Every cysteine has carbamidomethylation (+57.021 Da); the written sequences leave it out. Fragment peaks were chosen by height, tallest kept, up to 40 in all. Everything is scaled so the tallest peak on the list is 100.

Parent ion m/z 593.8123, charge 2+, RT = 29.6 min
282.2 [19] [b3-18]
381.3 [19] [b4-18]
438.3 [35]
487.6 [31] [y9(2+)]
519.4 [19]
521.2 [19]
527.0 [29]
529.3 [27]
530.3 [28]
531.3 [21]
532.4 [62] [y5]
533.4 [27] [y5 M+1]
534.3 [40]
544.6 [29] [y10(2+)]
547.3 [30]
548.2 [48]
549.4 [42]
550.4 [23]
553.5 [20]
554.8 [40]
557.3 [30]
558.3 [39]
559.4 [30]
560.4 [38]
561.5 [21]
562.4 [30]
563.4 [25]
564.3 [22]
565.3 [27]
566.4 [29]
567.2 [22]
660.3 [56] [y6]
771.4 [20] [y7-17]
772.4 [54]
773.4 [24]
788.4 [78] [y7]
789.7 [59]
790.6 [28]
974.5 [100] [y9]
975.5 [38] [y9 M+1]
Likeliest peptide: VISVQQNDAGR (99%)
Modified residues: none | Monoisotopic mass: 1185.6102 Da | Error: -0.1 ppm | Intensity explained: 35% | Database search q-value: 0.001 | From protein: C3H1-type domain-containing protein (TCDM_04471, V5B0W6) | Residues: 416-426 | Residues the ladder does not order: S3-V4, N7-R11

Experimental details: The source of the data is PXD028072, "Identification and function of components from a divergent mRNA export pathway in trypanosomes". Sample origin: Trypanosoma cruzi Dm28c. Recorded for this sample: strain: Dm28c; genotype: wild type. Protease for the digest: trypsin. The mass spectrometer was LTQ Orbitrap XL ETD. Fragments were measured at unit resolution, so match them within 0.5 m/z.